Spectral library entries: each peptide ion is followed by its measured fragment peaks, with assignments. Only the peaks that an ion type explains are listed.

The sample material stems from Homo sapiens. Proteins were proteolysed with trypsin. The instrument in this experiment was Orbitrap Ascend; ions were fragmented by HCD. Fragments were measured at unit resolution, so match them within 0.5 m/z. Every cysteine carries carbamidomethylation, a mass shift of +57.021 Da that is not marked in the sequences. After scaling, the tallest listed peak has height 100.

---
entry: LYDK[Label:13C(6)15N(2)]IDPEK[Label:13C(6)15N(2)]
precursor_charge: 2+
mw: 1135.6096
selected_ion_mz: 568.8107
peaks:
  - [136.13, 43, "Imm-Y"]
  - [155.15, 18, "y1"]
  - [249.11, 47, "a2"]
  - [266.11, 8, "y2-H2O"]
  - [277.18, 10, "b2"]
  - [284.10, 10, "y2"]
  - [363.20, 9, "y3-H2O"]
  - [381.19, 100, "y3"]
  - [382.30, 7, "y3 M+1"]
  - [392.11, 9, "b3"]
  - [496.38, 16, "y4"]
  - [510.34, 6, "b4-H2O"]
  - [512.19, 20, "y8^2"]
  - [528.31, 8, "b4"]
  - [559.70, 8, "p-H2O^2"]
  - [609.34, 18, "y5"]
  - [623.40, 9, "b5-H2O"]
  - [641.35, 12, "b5"]
  - [738.52, 4, "b6-H2O"]
  - [745.44, 21, "y6"]
  - [756.45, 58, "b6"]
  - [757.53, 5, "b6 M+1"]
  - [860.50, 69, "y7"]
  - [982.56, 6, "b8"]
  - [1005.61, 4, "y8-H2O"]
  - [1023.53, 25, "y8"]
Conf.: confident, 99%

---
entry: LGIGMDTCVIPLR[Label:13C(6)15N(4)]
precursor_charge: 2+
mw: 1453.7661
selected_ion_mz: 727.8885
peaks:
  - [143.13, 15, "a2"]
  - [185.09, 17, "y1"]
  - [284.17, 9, "b3"]
  - [341.17, 11, "b4"]
  - [377.17, 7, "y3-H2O"]
  - [395.22, 62, "y3"]
  - [396.26, 10, "y3 M+1"]
  - [454.16, 14, "b5-H2O"]
  - [508.31, 25, "y4"]
  - [569.31, 8, "b6-H2O"]
  - [607.35, 19, "y5"]
  - [660.34, 7, "a7"]
  - [718.92, 13, "p-H2O^2"]
  - [868.48, 38, "y7"]
  - [983.58, 61, "y8"]
  - [1114.65, 25, "y9"]
  - [1171.59, 100, "y10"]
  - [1341.66, 11, "y12"]
Conf.: confident, 99%

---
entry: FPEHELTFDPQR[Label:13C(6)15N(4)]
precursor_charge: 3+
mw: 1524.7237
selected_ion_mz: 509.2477
peaks:
  - [185.08, 23, "y1"]
  - [313.16, 9, "y2"]
  - [377.25, 9, "b6^2"]
  - [392.24, 9, "y3-H2O"]
  - [410.30, 100, "y3"]
  - [411.22, 8, "y3 M+1"]
  - [493.23, 18, "b4-H2O"]
  - [511.26, 11, "b4"]
  - [525.33, 18, "y4"]
  - [640.28, 12, "b5"]
  - [671.54, 8, "b11^2"]
  - [672.43, 25, "y5"]
  - [753.49, 7, "b6"]
  - [773.45, 24, "y6"]
  - [836.47, 14, "b7-H2O"]
  - [854.53, 12, "b7"]
  - [886.51, 12, "y7"]
  - [1015.55, 10, "y8"]
Conf.: confident, 99%